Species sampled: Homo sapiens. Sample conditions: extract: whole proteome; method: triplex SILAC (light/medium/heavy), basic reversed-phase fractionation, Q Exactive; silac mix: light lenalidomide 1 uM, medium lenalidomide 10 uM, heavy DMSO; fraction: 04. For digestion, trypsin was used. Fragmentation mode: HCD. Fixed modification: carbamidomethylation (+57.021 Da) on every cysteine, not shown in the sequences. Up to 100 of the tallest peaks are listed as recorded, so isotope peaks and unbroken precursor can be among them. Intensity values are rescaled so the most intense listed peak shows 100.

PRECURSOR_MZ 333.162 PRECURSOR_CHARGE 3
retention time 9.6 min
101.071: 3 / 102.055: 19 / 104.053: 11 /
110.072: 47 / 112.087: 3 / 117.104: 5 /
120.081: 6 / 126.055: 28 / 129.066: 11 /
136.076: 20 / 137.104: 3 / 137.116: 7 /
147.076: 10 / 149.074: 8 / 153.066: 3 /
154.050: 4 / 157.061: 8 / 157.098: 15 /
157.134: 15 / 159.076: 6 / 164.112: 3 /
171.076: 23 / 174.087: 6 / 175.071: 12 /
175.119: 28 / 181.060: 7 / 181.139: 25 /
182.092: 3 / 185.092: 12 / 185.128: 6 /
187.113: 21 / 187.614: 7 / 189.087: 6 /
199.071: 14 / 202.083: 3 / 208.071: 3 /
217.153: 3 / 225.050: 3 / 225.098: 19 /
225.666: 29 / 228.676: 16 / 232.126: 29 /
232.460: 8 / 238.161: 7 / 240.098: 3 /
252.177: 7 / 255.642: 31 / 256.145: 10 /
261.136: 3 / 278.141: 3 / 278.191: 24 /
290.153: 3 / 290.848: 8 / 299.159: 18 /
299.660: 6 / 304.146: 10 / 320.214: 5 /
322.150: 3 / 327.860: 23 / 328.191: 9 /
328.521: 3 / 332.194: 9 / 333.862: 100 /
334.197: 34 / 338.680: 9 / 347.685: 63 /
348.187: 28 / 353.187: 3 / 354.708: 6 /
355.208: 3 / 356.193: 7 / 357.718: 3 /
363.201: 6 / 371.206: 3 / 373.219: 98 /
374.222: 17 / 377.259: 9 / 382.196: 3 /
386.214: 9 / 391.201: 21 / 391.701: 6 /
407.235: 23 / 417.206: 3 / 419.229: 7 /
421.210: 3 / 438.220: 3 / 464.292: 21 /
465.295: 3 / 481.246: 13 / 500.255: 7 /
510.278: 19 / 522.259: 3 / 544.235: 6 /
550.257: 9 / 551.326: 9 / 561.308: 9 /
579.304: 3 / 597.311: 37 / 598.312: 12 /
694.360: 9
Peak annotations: 175.12 y1, 373.22 y3, 187.11 y3++, 510.28 y4, 255.64 y4++, 597.31 y5, 299.16 y5++, 694.36 y6, 347.69 y6++, 232.13 y6+++, 391.20 y7++, 261.14 y7+++, 355.21 y3-H2O, 356.19 y3-NH3, 579.30 y5-H2O, 290.15 y5-H2O++, 338.68 y6-H2O++, 382.20 y7-H2O++, 199.07 b2-H2O, 102.06 a1, 189.09 a2, 147.08 int SS-CO, 157.06 int SS-H2O, 157.10 int SP-CO, 175.07 int SS, 185.09 int SP, 225.10 int SH, 322.15 int PSH, 110.07 Imm-H, 112.09 Imm-R-NH3, 187.61 y3++ M+1, 232.46 y6+++ M+1, 256.15 y4++ M+1, 299.66 y5++ M+1, 348.19 y6++ M+1, 374.22 y3 M+1, 391.70 y7++ M+1, 598.31 y5 M+1
Call: ESSPSHPTR
Est. probability: 0.99
Calculated monoisotopic mass: 996.4625 Da; Cleavages seen: 6 of 8; Source protein: Translation initiation factor eIF2B subunit epsilon (EIF2B5, Q13144); Position in protein: 187-195; Observed mass: 996.464 Da; Residues whose order the peaks leave open: E1-S2, P7-T8